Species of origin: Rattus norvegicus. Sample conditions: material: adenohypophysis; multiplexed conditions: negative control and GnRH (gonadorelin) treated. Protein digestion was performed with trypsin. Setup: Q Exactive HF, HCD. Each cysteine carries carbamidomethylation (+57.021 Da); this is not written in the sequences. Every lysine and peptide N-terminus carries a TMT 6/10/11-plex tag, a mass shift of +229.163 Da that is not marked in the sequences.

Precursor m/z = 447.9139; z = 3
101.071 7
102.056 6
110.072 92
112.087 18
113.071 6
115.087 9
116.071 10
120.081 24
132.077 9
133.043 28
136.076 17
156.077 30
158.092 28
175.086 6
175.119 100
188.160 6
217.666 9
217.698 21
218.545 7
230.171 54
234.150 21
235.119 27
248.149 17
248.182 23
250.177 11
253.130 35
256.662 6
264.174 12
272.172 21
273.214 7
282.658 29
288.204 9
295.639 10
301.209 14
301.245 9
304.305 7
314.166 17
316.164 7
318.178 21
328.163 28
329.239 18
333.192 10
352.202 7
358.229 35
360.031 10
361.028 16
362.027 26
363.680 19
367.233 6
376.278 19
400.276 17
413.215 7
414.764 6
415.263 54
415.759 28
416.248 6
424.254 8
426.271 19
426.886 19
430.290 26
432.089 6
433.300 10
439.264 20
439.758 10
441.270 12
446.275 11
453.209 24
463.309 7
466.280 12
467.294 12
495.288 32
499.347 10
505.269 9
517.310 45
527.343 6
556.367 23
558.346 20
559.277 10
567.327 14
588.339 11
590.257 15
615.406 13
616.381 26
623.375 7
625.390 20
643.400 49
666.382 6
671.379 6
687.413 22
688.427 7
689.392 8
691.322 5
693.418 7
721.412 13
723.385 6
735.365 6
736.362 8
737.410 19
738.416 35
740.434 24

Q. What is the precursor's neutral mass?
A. Subtract 1.00728 from the m/z and multiply the result by 3: 1340.720 Da.

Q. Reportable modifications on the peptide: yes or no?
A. No, none to report.

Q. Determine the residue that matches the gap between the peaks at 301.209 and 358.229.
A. Measured gap 57.020 versus residue mass 57.021: a match to glycine (G).

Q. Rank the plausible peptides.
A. AGHCAVAIGTR, secure

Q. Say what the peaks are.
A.
  175.119 y1
  110.072 immonium H
  230.171 whole tag
  517.310 y5
  358.229 b2
  495.288 b3
  158.092 y1-17
  133.043 immonium C(cam)
  328.163 b4^2
  616.381 y6
  687.413 y7
  363.680 b5^2
  112.087 immonium R-17
  248.149 b3^2
  301.209 b1
  467.294 a3
  446.275 y4
  333.192 y3
  505.269 b8^2
  413.215 b6^2
  273.214 a1
  316.164 y3-17